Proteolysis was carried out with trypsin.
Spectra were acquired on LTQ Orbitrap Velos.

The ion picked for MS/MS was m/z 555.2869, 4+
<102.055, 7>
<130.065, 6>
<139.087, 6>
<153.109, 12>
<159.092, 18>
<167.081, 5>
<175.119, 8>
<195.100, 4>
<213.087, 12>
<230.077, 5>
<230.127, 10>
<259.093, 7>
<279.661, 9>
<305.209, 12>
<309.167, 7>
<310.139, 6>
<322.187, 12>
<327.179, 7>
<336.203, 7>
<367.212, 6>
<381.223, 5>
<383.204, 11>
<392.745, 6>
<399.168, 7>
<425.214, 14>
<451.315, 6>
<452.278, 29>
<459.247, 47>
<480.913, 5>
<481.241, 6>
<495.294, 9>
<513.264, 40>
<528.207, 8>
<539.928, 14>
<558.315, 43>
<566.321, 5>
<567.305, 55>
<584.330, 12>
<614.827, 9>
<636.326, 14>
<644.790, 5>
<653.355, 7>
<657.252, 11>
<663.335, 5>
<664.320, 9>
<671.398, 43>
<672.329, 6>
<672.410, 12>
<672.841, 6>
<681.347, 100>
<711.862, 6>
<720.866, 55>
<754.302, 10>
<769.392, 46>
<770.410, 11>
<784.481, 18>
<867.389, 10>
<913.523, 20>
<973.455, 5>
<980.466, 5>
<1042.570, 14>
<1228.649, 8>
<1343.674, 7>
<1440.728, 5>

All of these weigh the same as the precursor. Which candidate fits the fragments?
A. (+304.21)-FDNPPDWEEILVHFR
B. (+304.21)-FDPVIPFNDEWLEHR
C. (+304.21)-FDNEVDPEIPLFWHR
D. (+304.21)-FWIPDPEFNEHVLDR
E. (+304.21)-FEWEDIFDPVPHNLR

Answer: A ((+304.21)-FDNPPDWEEILVHFR).

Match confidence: near certain, 99%
Labelled peaks:
| m/z | ion |
|---|---|
| 681.347 | b3+ |
| 720.866 | y11++ |
| 567.305 | b2+ |
| 459.247 | y3+ |
| 769.392 | y12++ |
| 558.315 | y4+ |
| 671.398 | y5+ |
| 513.264 | y12+++ |
| 452.278 | b1+ |
| 913.523 | y7+ |
| 159.092 | Imm-W |
| 784.481 | y6+ |
| 1042.570 | y8+ |
| 322.187 | y2+ |
| 213.087 | int PD |
| 657.252 | int PDWEE |
| 230.127 | y3++ |
| 754.302 | int PPDWEE |
| 279.661 | y4++ |
| 664.320 | b3-NH3+ |
| 614.827 | y9++ |
| 1228.649 | y9+ |
| 528.207 | int PDWE |
| 175.119 | y1+ |
| 1343.674 | y10+ |
| 653.355 | a3+ |
| 259.093 | int EE |
| 399.168 | int PDW |
| 336.203 | y5++ |
| 102.055 | Imm-E |
| 392.745 | y6++ |
| 711.862 | y11-H2O++ |
| 310.139 | int PPD |
| 480.913 | y11+++ |
| 973.455 | b6-NH3+ |
| 1440.728 | y11+ |
| 663.335 | b3-H2O+ |
| 230.077 | int DN |